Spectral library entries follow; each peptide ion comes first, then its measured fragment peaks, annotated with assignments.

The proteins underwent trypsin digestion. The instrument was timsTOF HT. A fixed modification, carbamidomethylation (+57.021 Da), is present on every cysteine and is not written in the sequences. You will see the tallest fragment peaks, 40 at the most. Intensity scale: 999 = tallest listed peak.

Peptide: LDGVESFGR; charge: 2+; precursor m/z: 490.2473
232.139,42 "y2";
286.141,50 "b3";
339.206,66;
357.215,71;
367.199,46 "b4-H2O";
416.264,77;
424.224,37;
434.235,45;
466.242,176 "y4";
469.226,41;
481.237,51 "p-H2O 2+";
531.284,37;
560.578,39;
577.280,74 "y5-H2O";
595.284,999 "y5";
595.311,40;
596.271,49;
624.336,88;
637.781,43;
650.366,64;
680.322,37;
694.355,246 "y6";
739.316,41;
751.373,906 "y7";
792.422,52;
827.847,40;
848.385,32 "y8-H2O";
849.378,39 "y8-NH3";
866.402,648 "y8";
881.481,60;
951.528,50
How sure: confident, 99%

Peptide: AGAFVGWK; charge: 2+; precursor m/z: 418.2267
276.134,21 "internal GAF";
288.170,11;
316.166,15 "y2-NH3";
333.194,83 "y2";
343.169,13;
343.178,13 "internal VGW";
347.169,18 "b4";
347.209,15;
354.195,12 "y6 2+";
354.700,13;
372.201,11;
375.202,26 "internal GAFV";
390.215,390 "y3";
432.229,11;
462.250,53;
471.237,11;
489.283,561 "y4";
490.252,33;
516.261,14;
519.241,15;
573.278,11;
590.307,29;
600.305,16;
618.307,36;
620.313,10;
635.344,79;
636.347,79;
636.351,635 "y5";
707.389,484 "y6";
746.398,20;
764.411,999 "y7";
774.393,26;
774.399,10;
800.423,17
How sure: confident, 99%

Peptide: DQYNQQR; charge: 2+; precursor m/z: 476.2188
227.069,39 "b2-NH3";
303.183,103 "y2";
304.182,51;
337.110,36;
344.125,59;
345.153,43;
407.163,80 "b3";
414.210,33 "y3-NH3";
420.657,55;
428.186,41;
431.237,160 "y3";
458.696,74;
459.192,40;
528.241,189;
528.257,56 "y4-NH3";
545.275,229 "y4";
545.283,261;
546.264,300;
555.255,55;
625.301,44;
632.241,44 "b5-NH3";
708.345,999 "y5";
709.327,565;
711.349,37;
719.317,42;
899.371,136;
917.402,53;
951.487,115
How sure: confident, 98%